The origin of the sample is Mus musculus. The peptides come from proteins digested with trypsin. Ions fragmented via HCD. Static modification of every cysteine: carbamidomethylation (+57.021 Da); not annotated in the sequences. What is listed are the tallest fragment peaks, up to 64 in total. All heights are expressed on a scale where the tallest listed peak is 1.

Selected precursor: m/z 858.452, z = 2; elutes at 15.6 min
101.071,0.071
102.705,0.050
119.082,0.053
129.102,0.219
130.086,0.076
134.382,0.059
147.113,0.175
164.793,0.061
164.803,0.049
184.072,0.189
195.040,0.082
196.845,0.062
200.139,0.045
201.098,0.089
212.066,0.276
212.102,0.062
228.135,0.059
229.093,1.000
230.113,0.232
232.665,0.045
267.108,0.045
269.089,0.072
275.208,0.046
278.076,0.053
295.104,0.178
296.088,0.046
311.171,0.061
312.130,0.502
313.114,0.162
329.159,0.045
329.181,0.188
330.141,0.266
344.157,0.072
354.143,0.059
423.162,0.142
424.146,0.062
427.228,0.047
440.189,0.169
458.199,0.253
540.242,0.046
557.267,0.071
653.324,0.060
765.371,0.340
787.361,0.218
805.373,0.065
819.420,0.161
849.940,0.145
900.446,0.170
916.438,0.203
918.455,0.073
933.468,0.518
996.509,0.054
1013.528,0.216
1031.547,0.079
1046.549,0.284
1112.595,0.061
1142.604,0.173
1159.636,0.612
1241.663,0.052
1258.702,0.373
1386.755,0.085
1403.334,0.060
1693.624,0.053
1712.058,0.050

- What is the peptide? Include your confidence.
  1. NNTQVLINCRNNKK (prob. 0.99)

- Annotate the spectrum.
  229.09 = b2, 1159.64 = y9, 933.47 = y7, 312.13 = b3-H2O, 1258.70 = y10, 1046.55 = y8, 212.07 = b2-NH3, 330.14 = b3, 458.20 = b4, 230.11 = int(TQ), 129.10 = y1-H2O, 916.44 = y7-NH3, 329.18 = int(TQV), 147.11 = y1, 1142.60 = y9-NH3, 440.19 = b4-H2O, 313.11 = b3-NH3, 819.42 = y6, 849.94 = parent-NH3++, 201.10 = a2, 1386.76 = y11, 130.09 = y1-NH3, 344.16 = int(NTQ), 101.07 = Q immonium, 557.27 = b5, 212.10 = int(TQ-H2O), 311.17 = int(TQV-H2O), 653.32 = b6-NH3, 228.14 = int(QV), 275.21 = y2, 540.24 = b5-NH3, 200.14 = int(QV-CO)

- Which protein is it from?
  Small nuclear ribonucleoprotein Sm D2 (Snrpd2, P62317), residues 38 to 51.

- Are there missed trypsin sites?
  Missed sites: 2, after R10 and K13.

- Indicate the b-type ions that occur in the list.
  b2, b3, b4 and b5.